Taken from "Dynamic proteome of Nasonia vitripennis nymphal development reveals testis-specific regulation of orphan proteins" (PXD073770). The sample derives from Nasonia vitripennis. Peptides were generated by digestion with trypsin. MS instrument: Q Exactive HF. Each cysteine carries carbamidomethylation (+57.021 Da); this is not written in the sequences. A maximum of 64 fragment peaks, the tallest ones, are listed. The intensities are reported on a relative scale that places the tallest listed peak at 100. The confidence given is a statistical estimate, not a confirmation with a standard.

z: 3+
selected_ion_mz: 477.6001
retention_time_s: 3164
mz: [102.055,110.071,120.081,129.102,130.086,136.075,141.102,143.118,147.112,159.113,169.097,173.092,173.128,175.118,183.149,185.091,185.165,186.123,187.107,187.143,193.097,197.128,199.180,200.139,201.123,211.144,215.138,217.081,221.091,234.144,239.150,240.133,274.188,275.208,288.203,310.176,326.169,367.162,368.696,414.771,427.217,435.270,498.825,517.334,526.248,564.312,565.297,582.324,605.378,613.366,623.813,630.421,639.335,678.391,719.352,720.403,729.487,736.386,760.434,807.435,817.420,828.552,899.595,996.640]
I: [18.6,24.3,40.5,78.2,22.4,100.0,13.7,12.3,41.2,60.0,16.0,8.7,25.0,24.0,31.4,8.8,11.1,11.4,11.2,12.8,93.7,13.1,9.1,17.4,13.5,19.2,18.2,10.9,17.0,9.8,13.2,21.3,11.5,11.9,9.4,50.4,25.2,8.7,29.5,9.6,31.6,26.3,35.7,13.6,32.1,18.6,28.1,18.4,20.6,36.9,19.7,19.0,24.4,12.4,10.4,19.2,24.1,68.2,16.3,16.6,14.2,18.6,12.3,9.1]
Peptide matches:
- QKPLDIPLTDYK, probability 0.99
Modified residues: none
Monoisotopic mass: 1429.7817 Da
Mass error: -2.2 ppm
Share of listed intensity explained: 43%
Backbone bonds with an ion: 6 of 11
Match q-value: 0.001
Taxon: Nasonia vitripennis
Neutral mass: 1429.778 Da
Peak assignments: imm(Y) at 136.08, y1-H2O at 129.10, y6 at 736.39, y2 at 310.18, y1 at 147.11, b2-H2O^2+ at 120.08, y4 at 526.25, PLTD internal at 427.22, y6^2+ at 368.70, b5-NH3 at 565.30, PLD internal at 326.17, y5 at 639.34, y1-NH3 at 130.09, b2-NH3 at 240.13, b5-H2O at 564.31, b5 at 582.32, b3-NH3^2+ at 169.10, b2-H2O at 239.15